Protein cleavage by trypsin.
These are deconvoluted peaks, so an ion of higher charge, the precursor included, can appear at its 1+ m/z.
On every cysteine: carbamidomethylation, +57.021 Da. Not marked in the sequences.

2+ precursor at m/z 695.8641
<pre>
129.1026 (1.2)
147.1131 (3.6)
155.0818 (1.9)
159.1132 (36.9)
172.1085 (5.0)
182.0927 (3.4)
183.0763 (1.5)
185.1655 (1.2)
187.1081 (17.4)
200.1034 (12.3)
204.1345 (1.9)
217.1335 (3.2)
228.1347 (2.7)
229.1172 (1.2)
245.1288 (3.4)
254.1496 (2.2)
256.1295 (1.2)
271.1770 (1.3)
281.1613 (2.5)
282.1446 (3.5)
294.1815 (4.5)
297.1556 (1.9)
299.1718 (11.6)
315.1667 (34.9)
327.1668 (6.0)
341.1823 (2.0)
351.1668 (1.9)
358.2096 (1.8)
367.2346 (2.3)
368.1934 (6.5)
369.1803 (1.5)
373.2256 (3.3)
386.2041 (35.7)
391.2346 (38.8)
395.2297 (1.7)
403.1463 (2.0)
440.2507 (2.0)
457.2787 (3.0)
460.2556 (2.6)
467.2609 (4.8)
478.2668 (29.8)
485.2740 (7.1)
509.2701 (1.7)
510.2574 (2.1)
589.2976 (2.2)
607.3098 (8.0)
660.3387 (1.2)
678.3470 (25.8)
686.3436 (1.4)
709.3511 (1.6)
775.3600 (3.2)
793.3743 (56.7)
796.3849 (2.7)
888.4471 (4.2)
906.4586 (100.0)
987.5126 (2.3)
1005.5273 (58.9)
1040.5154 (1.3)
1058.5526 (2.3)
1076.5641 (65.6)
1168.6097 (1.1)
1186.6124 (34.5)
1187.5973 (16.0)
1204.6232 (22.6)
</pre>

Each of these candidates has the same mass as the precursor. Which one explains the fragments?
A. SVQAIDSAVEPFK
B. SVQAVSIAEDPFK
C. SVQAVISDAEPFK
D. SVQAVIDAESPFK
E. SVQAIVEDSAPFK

Which one? D, SVQAVIDAESPFK.

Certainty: confident, 99%
Peak identities:
- y1 +K, 147.1131
- y2 +F, 294.1815
- y3 +P, 391.2346
- y4 +S, 478.2668
- y5 +E, 607.3098
- y6 +A, 678.3470
- y7 +D, 793.3743
- y8 +I, 906.4586
- y9 +V, 1005.5273
- y10 +A, 1076.5641
- y11 +Q, 1204.6232
- b2 +SV, 187.1081
- b3 +Q, 315.1667
- b4 +A, 386.2041
- b5 +V, 485.2740
- y1-18, 129.1026
- y3-18, 373.2256
- y4-18, 460.2556
- y5-18, 589.2976
- y6-18, 660.3387
- y7-18, 775.3600
- y8-18, 888.4471
- y9-18, 987.5126
- y10-18, 1058.5526
- y11-18, 1186.6124
- y11-17, 1187.5973
- b3-18, 297.1556
- b4-18, 368.1934
- b4-17, 369.1803
- b5-18, 467.2609
- a2, 159.1132
- a4, 358.2096
- a5, 457.2787
- QA-28 internal, 172.1085
- QA internal, 200.1034
- PF-28 internal, 217.1335
- VQ internal, 228.1347
- ID internal, 229.1172
- PF internal, 245.1288
- VQA internal, 299.1718
- DAES internal, 403.1463